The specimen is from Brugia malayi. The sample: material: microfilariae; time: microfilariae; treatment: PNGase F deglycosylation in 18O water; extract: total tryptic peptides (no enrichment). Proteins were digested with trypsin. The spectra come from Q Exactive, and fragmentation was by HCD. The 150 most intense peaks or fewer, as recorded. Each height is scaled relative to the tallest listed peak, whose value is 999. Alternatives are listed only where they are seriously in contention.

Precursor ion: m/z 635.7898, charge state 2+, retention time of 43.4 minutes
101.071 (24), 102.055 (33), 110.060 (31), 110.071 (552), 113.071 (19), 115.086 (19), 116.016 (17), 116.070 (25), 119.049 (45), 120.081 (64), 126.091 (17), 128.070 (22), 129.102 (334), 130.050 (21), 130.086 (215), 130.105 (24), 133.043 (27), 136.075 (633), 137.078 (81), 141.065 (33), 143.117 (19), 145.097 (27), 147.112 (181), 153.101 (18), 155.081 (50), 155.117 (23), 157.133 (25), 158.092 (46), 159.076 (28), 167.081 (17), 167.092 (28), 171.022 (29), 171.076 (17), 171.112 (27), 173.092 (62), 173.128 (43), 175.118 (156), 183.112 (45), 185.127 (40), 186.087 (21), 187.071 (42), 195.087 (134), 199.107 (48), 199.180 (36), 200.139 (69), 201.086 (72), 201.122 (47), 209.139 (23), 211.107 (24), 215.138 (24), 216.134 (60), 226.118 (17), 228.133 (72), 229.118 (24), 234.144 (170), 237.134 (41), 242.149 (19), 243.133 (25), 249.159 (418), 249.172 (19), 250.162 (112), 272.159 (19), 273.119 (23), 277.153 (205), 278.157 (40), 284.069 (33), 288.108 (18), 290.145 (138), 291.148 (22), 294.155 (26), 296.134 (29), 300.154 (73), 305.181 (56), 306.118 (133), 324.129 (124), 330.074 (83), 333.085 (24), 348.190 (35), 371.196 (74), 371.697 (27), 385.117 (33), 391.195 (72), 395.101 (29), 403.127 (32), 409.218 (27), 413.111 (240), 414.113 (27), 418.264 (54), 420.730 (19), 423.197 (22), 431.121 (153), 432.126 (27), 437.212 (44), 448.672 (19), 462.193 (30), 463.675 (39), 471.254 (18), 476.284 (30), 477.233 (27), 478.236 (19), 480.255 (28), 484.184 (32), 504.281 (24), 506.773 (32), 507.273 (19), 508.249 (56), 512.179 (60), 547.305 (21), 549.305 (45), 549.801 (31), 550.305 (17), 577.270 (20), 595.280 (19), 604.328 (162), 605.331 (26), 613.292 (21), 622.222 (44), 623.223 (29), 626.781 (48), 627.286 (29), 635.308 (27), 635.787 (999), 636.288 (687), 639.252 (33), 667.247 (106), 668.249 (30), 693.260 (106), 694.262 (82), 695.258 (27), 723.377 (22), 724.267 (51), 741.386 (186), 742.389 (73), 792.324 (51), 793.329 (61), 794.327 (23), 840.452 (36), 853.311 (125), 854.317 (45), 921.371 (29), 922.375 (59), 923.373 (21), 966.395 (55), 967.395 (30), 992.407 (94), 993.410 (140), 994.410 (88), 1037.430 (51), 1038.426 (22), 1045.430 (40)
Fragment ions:
m/z 102.06: imm(E)
m/z 110.07: imm(H)
m/z 116.02: a1
m/z 129.10: y1-H2O
m/z 130.09: y1-NH3
m/z 130.11: y1-H2O M+1
m/z 147.11: y1
m/z 216.13: y2-H2O
m/z 234.14: y2
m/z 272.16: internal-ATV
m/z 294.16: y6-NH3^2+
m/z 300.15: internal-GEL
m/z 305.18: y3
m/z 306.12: internal-HGE-H2O
m/z 324.13: internal-HGE
m/z 330.07: b3
m/z 371.20: y7^2+
m/z 371.70: y7^2+ M+1
m/z 403.13: a4
m/z 409.22: internal-ATVH
m/z 413.11: b4-H2O
m/z 414.11: b4-H2O M+1
m/z 418.26: y4
m/z 420.73: y8^2+
m/z 423.20: internal-VHGE
m/z 431.12: b4
m/z 432.13: b4 M+1
m/z 437.21: internal-HGEL
m/z 471.25: y9^2+
m/z 506.77: y10^2+
m/z 507.27: y10^2+ M+1
m/z 512.18: b5-H2O
m/z 547.31: y5
m/z 604.33: y6
m/z 605.33: y6 M+1
m/z 626.78: precursor-H2O^2+
m/z 627.29: precursor-H2O^2+ M+1
m/z 635.79: precursor^2+
m/z 636.29: precursor^2+ M+1
m/z 639.25: a6
m/z 667.25: b6
m/z 668.25: b6 M+1
m/z 723.38: y7-H2O
m/z 724.27: b7
m/z 741.39: y7
m/z 742.39: y7 M+1
m/z 840.45: y8
m/z 853.31: b8
m/z 854.32: b8 M+1
m/z 966.40: b9
m/z 967.40: b9 M+1
m/z 1037.43: b10
m/z 1038.43: b10 M+1
ID: C(+39.99)DATVHGELASK
Chance of being right: 75%